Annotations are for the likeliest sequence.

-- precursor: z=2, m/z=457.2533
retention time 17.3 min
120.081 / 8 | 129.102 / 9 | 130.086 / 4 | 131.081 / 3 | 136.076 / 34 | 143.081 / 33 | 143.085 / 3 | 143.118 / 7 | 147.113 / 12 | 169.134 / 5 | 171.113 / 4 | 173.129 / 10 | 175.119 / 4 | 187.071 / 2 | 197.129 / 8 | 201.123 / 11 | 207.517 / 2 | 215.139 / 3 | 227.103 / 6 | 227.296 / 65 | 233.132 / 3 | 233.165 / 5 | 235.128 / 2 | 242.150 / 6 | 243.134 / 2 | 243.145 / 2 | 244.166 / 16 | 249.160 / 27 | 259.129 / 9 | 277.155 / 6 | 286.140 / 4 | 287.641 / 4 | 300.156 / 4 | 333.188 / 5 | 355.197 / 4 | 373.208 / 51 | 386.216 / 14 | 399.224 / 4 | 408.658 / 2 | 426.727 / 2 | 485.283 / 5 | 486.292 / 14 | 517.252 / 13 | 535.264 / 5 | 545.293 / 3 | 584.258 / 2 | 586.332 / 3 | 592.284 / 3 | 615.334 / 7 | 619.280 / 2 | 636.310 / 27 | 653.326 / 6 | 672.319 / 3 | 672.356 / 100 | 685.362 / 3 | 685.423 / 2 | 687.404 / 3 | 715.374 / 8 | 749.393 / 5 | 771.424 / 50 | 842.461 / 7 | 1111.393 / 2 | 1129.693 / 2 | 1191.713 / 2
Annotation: {"y(1)": 147.113, "y(3)": 373.208, "y(4)": 486.292, "y(5)": 615.334, "y(6)": 672.356, "y(7)": 771.424, "y(7)^2": 386.216, "y(8)": 842.461, "b(2)": 143.081, "b(3)": 242.150, "y(1)-H2O": 129.102, "y(1)-NH3": 130.086, "y(2)-NH3": 259.129, "y(3)-H2O": 355.197, "AV-CO internal": 143.118, "AV internal": 171.113, "GE internal": 187.071, "EL-CO internal": 215.139, "PE internal": 227.103, "EL internal": 243.134, "VGE internal": 286.140, "GEL internal": 300.156, "VGEL internal": 399.224}
Proposed sequence: AAVGELPEK
Confidence in the match: 99%
Modified residues: none
Elemental formula: C40H68N10O14
Precursor mass error: +0.4 ppm
Measured neutral mass: 912.492 Da
Stretches of unproven order: P7-E8

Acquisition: The sample was sourced from Homo sapiens. Digested with trypsin. Recorded with HCD fragmentation (instrument: Orbitrap Exploris 480).